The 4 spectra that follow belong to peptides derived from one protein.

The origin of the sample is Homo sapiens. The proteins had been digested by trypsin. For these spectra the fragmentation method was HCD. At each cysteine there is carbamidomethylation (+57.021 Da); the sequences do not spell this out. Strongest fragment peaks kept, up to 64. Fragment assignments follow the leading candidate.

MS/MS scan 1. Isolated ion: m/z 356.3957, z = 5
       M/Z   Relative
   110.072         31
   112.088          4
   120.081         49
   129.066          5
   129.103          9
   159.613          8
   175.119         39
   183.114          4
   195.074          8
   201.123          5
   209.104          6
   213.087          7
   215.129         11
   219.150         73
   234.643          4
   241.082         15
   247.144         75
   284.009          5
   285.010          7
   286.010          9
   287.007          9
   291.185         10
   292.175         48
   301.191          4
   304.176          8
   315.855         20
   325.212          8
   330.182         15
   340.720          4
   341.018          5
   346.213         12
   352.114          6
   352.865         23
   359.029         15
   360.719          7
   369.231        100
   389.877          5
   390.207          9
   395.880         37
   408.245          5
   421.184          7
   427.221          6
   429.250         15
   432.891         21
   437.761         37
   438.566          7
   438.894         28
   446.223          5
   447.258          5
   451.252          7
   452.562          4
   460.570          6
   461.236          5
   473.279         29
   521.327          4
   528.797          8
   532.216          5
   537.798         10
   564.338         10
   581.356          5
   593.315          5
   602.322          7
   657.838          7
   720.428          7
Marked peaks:
ion	m/z
y(1) +R	175.119
y(3)++ +HR	234.643
y(4)++ +L	291.185
y(5)++ +V	340.720
y(6)++ +G	369.231
y(7)++ +H	437.761
y(7)+++	292.175
y(8)++ +A	473.279
y(8)+++	315.855
y(9)++ +E	537.798
y(10)++ +E	602.322
b(2) +VF	247.144
b(3) +V	346.213
b(4) +T	447.258
y(3)-NH3	451.252
y(4)-NH3	564.338
y(6)-NH3	720.428
y(6)-NH3++	360.719
y(9)-H2O++	528.797
y(10)-H2O++	593.315
y(11)-NH3++	657.838
b(4)-H2O	429.250
a(2)	219.150
internal VT-H2O	183.114
internal VT	201.123
internal AH	209.104
imm H	110.072
imm R-NH3	112.088
imm F	120.081
Plausible peptides:
1) VFVTQEEAHGVLHRR (99%)

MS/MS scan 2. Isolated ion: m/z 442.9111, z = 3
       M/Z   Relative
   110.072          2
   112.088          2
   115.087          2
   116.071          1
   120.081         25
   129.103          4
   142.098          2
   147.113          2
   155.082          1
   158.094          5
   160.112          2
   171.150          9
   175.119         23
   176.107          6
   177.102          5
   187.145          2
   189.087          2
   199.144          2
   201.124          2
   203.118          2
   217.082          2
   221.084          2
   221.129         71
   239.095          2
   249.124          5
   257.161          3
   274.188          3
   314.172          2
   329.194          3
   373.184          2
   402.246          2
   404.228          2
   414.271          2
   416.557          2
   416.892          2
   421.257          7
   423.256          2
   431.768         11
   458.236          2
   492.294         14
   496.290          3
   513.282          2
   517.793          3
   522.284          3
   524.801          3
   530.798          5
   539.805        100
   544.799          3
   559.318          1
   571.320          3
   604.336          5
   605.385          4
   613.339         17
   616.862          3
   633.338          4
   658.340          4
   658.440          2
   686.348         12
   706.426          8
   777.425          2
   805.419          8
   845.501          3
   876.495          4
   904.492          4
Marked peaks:
ion	m/z
y(1) +R	175.119
y(2) +V	274.188
y(3) +F	421.257
y(4) +A	492.294
y(6) +TL	706.426
y(7)++ +R	431.768
y(8)++ +E	496.290
y(9)++ +S	539.805
y(10)++ +F	613.339
b(2) +TF	249.124
y(1)-NH3	158.094
y(2)-NH3	257.161
y(3)-NH3	404.228
y(7)-NH3	845.501
y(7)-NH3++	423.256
y(9)-H2O++	530.798
y(10)-H2O++	604.336
a(2)	221.129
internal SE-CO	189.087
internal SE	217.082
internal SER	373.184
imm R-NH3	112.088
imm F	120.081
Plausible peptides:
1) TFSERTLAFVR (99%)

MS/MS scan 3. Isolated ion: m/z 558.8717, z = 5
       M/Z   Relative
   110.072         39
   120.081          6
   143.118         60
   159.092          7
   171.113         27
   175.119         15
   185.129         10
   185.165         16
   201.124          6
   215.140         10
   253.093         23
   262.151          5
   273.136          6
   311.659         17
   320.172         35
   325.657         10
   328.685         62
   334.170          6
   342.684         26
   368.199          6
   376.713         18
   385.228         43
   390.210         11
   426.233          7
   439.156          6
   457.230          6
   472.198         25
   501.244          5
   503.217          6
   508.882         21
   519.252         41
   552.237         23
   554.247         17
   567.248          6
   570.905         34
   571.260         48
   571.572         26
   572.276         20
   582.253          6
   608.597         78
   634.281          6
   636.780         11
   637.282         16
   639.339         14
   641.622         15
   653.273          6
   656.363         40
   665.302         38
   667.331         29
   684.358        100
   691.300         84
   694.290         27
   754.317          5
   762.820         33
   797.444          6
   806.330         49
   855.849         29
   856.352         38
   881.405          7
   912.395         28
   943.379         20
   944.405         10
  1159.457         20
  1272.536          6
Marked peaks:
ion	m/z
y(1) +R	175.119
y(2) +S	262.151
y(3) +Q	390.210
y(4) +E	519.252
y(5) +D	634.281
y(6) +G	691.300
y(7) +D	806.330
y(8) +H	943.379
y(8)++	472.198
y(10) +SE	1159.457
y(11) +L	1272.536
y(11)++	636.780
y(12)++ +D	694.290
y(13)++ +H	762.820
y(13)+++	508.882
y(15)++ +GE	855.849
y(15)+++	570.905
y(16)++ +L	912.395
y(16)+++	608.597
y(17)+++ +V	641.622
y(18)+++ +A	665.302
b(3) +NWR	457.230
b(5) +NL	684.358
b(5)++	342.684
b(6) +I	797.444
y(4)-H2O	501.244
b(4)-NH3	554.247
b(5)-NH3	667.331
b(5)-NH3++	334.170
b(7)-NH3++	426.233
a(2)	273.136
a(5)	656.363
internal AV-CO	143.118
internal AV	171.113
internal IA	185.129
internal LS	201.124
internal HD	253.093
internal GEHD	439.156
imm H	110.072
imm W	159.092
y(11)++ isotope	637.282
y(15)++ isotope	856.352
Plausible peptides:
1) NWRNLIAVLGEHDLSEHDGDEQSR (99%)

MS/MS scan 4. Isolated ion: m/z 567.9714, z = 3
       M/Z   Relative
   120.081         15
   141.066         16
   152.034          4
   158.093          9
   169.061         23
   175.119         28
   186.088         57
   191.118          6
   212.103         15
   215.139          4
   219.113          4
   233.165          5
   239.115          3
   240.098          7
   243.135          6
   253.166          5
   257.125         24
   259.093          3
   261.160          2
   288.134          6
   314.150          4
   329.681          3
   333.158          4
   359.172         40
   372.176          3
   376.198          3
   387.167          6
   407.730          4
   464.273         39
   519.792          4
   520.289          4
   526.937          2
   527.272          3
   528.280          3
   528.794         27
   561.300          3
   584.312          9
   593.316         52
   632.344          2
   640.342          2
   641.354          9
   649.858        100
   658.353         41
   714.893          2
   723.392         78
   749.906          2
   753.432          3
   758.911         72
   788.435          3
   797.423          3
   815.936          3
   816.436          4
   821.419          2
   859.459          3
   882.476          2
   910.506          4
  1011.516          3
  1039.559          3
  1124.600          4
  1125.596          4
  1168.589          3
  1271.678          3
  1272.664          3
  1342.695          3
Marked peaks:
ion	m/z
y(1) +R	175.119
y(5)	561.300
y(6) +P	658.353
y(6)++	329.681
y(7)++ +R	407.730
y(8)++ +L	464.273
y(9)++ +E	528.794
y(10)++ +E	593.316
y(11)++ +L	649.858
y(12)++ +F	723.392
y(13)++ +A	758.911
y(14)++ +N	815.936
b(2) +AN	186.088
b(3) +A	257.125
y(6)-H2O	640.342
y(7)-NH3	797.423
y(8)-NH3	910.506
y(9)-NH3	1039.559
y(9)-H2O++	519.792
y(10)-NH3	1168.589
y(10)-H2O++	584.312
y(13)-H2O++	749.906
b(2)-NH3	169.061
b(3)-H2O	239.115
b(3)-NH3	240.098
b(4)-NH3	387.167
a(2)	158.093
internal AF-CO	191.118
internal LE-CO	215.139
internal AF	219.113
internal FL-CO	233.165
internal LE	243.135
internal EE	259.093
internal FL	261.160
internal NAF	333.158
internal LEE	372.176
internal EELR	528.280
imm F	120.081
y(9)-H2O++ isotope	520.289
y(14)++ isotope	816.436
Plausible peptides:
1) ANAFLEELRPGSLER (99%)

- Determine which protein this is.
  Coagulation factor VII (F7, P08709).

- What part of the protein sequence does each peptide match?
  VFVTQEEAHGVLHRR (44-58), ANAFLEELRPGSLER (61-75), NWRNLIAVLGEHDLSEHDGDEQSR (260-283), TFSERTLAFVR (327-337).

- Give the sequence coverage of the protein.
  65 of 466 residues (14%).